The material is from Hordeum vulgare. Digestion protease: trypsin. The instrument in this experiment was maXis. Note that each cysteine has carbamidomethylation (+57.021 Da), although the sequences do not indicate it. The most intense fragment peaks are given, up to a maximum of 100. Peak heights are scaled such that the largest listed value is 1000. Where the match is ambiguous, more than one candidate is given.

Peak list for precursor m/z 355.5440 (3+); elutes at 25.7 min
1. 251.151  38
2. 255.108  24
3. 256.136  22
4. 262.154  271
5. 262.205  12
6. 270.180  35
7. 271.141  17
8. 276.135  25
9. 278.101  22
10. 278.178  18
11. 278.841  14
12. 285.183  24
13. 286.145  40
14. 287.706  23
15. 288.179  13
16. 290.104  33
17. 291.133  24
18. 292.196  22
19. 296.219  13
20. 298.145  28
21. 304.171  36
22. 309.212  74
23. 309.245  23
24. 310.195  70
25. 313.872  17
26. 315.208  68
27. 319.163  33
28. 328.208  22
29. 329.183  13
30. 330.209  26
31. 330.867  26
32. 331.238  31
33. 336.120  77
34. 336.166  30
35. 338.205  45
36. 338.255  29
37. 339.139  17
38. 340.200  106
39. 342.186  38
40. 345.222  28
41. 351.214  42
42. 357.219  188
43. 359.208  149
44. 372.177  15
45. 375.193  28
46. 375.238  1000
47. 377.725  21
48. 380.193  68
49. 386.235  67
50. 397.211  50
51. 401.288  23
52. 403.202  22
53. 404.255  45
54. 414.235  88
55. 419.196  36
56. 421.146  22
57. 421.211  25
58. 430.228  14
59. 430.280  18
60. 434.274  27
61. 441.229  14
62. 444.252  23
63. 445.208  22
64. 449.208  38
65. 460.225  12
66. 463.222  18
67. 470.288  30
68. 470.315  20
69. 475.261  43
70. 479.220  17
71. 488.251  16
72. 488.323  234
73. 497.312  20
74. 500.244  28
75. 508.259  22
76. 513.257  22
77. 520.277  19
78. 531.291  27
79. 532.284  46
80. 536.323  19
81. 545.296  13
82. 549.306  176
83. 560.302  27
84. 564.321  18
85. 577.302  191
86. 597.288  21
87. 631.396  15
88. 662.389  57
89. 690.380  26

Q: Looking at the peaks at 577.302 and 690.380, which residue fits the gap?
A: They sit 113.078 apart, and that matches leucine or isoleucine (L/I) (residue mass 113.084).

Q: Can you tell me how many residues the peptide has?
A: 9 amino acid residues.

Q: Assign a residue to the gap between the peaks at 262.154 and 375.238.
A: The peaks are 113.084 apart, matching leucine or isoleucine (L/I) with residue mass 113.084.

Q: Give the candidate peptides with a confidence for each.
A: KLDGYLLSR
Confidence in the match: 85%

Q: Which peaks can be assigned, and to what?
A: 262.154 y2, 286.145 internal LDG, 336.120 internal DGY, 357.219 b3, 375.238 y3, 397.211 b4-17, 414.235 b4, 449.208 internal LDGY, 470.315 y4-18, 488.323 y4, 549.306 a5, 577.302 b5, 662.389 a6, 690.380 b6

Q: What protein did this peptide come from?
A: Translation elongation factor EF1B beta/delta subunit guanine nucleotide exchange domain-containing protein (LOC123425324, M0YVB7), residues 15 to 23.

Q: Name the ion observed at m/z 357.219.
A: Peak m/z 357.219 -> b3: the first 3 residues (KLD), charge 1+.